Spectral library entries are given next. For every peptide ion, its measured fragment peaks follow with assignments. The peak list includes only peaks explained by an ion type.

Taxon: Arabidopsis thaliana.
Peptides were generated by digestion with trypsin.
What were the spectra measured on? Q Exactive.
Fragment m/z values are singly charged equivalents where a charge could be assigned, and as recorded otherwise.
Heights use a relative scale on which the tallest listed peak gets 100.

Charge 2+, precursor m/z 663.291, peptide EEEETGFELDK
120.081 17 [F immonium]
147.112 13 [y1]
231.097 23 [a2]
241.081 72 [b2-H2O]
259.091 23 [b2]
262.139 28 [y2]
708.353 100 [y6]
809.400 84 [y7]
ID confidence: 0.99

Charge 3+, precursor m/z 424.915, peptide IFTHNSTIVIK
120.081 21 [F immonium]
129.102 15 [y1-H2O]
130.086 12 [y1-NH3]
147.112 18 [y1]
233.164 13 [a2]
239.113 8 [int TH]
260.196 18 [y2]
359.264 10 [y3]
386.182 3 [int FTH]
447.755 2 [y8-NH3(2+)]
472.347 2 [y4]
571.320 5 [y10-H2O(2+)]
660.428 6 [y6]
774.471 36 [y7]
783.376 10 [b7-H2O]
801.390 16 [b7]
911.529 100 [y8]
1012.576 42 [y9]
1142.621 5 [y10-NH3]
1159.643 43 [y10]
ID confidence: 0.99